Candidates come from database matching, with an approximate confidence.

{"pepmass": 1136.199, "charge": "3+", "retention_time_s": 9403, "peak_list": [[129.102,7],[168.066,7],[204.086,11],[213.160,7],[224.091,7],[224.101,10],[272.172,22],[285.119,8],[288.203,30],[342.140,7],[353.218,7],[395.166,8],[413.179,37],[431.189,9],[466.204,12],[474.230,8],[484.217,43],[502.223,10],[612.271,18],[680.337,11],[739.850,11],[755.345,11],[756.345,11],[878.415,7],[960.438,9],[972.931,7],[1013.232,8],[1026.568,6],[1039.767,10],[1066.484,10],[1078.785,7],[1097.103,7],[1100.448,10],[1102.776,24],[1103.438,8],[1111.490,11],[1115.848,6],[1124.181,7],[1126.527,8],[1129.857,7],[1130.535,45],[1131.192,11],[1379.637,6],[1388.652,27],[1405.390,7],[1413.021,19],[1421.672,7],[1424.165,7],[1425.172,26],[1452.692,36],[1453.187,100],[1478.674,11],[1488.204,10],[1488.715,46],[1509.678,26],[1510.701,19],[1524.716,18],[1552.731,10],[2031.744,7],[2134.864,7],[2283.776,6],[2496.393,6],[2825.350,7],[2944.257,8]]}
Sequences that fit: {"GSGTGAAGASDTTIKPNPENTGPTLEWDNYDLR as its M+1 isotope": 0.65, "GSGTGAAGASDTTIKPN(deam)PENTGPTLEWDNYDLR": 0.20, "something else": 0.15}
The 1 Da shift has two readings: isotope or deamidation.
Fragment assignments for the first candidate:
  288.203 y2
  680.337 y5
  1421.672 y11
  1478.674 y12
  739.850 y12²⁺
  960.438 y16²⁺
  1388.652 y24²⁺
  1424.165 y25²⁺
  1452.692 y26²⁺
  1488.204 y27²⁺
  431.189 b6
  502.223 b7
  1379.637 y24-H2O²⁺
  285.119 b4-H2O
  342.140 b5-H2O
  413.179 b6-H2O
  484.217 b7-H2O
  612.271 b9-H2O
  474.230 a7
  1129.857 parent-H2O³⁺
  1453.187 y26²⁺+i
  1488.715 y27²⁺+i

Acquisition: The biological material was derived from Homo sapiens. The sample: material: cells; strain: 143B.TK- and its rho0 derivative (mixed); method: SILAC labelling, Q Exactive; silac mix: rho0 cells versus parental 143B.TK- cells. Digestion enzyme: trypsin. Fragmentation technique: HCD.